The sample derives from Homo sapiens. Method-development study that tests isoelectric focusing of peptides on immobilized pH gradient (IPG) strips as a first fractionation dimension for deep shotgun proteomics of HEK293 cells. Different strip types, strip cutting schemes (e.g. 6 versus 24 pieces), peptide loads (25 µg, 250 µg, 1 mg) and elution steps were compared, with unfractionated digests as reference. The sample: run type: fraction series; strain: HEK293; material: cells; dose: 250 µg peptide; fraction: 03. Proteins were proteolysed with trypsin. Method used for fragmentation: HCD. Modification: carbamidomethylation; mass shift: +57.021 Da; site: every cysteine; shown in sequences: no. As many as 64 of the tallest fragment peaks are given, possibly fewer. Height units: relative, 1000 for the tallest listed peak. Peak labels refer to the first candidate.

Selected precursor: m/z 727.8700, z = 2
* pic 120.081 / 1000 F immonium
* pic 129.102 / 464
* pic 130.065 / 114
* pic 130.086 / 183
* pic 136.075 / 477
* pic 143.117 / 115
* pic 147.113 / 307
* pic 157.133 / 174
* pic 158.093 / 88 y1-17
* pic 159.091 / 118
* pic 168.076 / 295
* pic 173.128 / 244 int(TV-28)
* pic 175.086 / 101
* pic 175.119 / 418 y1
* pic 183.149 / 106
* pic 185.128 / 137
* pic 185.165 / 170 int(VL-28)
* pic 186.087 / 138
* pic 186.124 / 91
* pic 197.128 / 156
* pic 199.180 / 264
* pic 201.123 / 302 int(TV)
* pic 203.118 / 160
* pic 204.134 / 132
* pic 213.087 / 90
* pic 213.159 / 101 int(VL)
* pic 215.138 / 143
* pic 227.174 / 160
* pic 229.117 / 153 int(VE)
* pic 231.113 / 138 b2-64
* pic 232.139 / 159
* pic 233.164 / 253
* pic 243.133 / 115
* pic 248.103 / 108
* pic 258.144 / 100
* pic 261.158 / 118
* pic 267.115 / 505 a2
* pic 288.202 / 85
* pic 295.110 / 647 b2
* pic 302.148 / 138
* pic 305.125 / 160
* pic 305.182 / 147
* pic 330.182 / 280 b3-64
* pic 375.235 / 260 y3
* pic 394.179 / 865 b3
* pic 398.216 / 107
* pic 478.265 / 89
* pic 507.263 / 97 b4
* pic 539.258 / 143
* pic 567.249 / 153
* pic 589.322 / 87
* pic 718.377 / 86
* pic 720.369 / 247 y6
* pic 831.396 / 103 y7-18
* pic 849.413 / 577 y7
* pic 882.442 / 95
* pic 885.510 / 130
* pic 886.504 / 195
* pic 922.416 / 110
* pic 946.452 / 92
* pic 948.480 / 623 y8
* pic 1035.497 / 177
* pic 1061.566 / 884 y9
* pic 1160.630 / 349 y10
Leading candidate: M[Oxidation]FVLVEMVDTVR [secure, 99%]
Monoisotopic mass: 1453.7309 Da
Precursor error: -3.8 ppm
Species: Homo sapiens
Measured neutral mass: 1453.725 Da
Stretches of unproven order: M1-F2, M7-D9, T10-V11